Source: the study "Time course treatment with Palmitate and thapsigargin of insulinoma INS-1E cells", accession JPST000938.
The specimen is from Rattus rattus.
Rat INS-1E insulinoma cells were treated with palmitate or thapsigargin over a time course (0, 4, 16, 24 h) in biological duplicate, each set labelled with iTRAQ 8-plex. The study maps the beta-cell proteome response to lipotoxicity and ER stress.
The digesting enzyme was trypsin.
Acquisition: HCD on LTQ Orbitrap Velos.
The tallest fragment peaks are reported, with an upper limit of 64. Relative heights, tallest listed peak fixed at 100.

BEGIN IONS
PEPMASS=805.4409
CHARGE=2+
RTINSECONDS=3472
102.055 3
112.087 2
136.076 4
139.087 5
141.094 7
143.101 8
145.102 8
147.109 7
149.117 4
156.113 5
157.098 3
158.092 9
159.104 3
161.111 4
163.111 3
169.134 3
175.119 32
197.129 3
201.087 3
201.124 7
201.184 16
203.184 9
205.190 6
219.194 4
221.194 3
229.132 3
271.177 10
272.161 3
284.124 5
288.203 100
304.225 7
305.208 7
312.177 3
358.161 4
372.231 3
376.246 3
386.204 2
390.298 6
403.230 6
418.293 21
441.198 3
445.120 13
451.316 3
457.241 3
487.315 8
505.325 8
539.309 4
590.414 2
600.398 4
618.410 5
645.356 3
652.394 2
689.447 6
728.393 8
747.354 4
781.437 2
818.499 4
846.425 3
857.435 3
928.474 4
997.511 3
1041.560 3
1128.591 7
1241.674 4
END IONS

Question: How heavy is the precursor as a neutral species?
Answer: By the relation M = (m/z − 1.00728) × 2, M is 1608.867 Da.

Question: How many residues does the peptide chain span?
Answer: It contains 11 residues.

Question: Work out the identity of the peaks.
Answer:
175.12 → y1
288.20 → y2
403.23 → y3
645.36 → y5
418.29 → b1
505.33 → b2
618.41 → b3
689.45 → b4
818.50 → b5
158.09 → y1-NH3
271.18 → y2-NH3
386.20 → y3-NH3
728.39 → y6-CH4SO
857.44 → y7-CH4SO
928.47 → y8-CH4SO
1041.56 → y9-CH4SO
1128.59 → y10-CH4SO
487.32 → b2-H2O
600.40 → b3-H2O
390.30 → a1
590.41 → a3
201.09 → int(AE)
201.12 → int(SL)
272.16 → int(SLA)
358.16 → int(LED)
102.06 → imm(E)
112.09 → imm(R-NH3)
305.21 → intact tag

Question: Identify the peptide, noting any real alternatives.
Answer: (+304.21)-ISLAEM(+15.99)LEDLR - 99%

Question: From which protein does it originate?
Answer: 60S ribosomal export protein NMD3 (Nmd3, F6PUQ7, Rattus norvegicus), residues 520 to 530.